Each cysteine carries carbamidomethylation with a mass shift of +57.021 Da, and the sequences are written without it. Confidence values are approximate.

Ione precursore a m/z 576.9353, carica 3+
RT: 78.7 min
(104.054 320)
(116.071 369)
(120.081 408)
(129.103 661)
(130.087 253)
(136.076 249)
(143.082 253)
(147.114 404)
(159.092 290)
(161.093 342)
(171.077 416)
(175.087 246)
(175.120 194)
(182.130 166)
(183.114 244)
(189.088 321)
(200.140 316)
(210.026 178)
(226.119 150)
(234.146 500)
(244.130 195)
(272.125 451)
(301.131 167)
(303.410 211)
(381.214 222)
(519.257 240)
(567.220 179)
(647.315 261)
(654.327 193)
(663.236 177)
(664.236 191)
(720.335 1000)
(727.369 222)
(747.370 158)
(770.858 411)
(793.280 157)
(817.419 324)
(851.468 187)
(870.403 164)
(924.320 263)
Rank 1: STTPSRNDSESWFSK
Reliability: 99%
Lower-ranked matches: nothing close
Formula: C73H109N21O28
Theoretical neutral mass: 1727.7751 Da
Precursor error: +5.2 ppm
Matched intensity: 52%
Cleavages seen: 7 of 14
Protein: Protein NipSnap (Nipsnap, Q9VXK0)
Species: Drosophila melanogaster
Termini: one end was not made by the enzyme
Stretches of unproven order: S1-T2, P4-D8, S9-E10, S11-W12
Peaks accounted for:
120.081: immonium F
129.103: y1-H2O
130.087: y1-NH3
147.114: y1
159.092: immonium W
161.093: a2
171.077: b2-H2O
189.088: b2
234.146: y2
272.125: b3-H2O
381.214: y3
654.327: y5
720.335: y12²⁺
770.858: y13²⁺
870.403: y7

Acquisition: This sample is of Drosophila melanogaster origin. The protease used was trypsin. Fragmentation | HCD.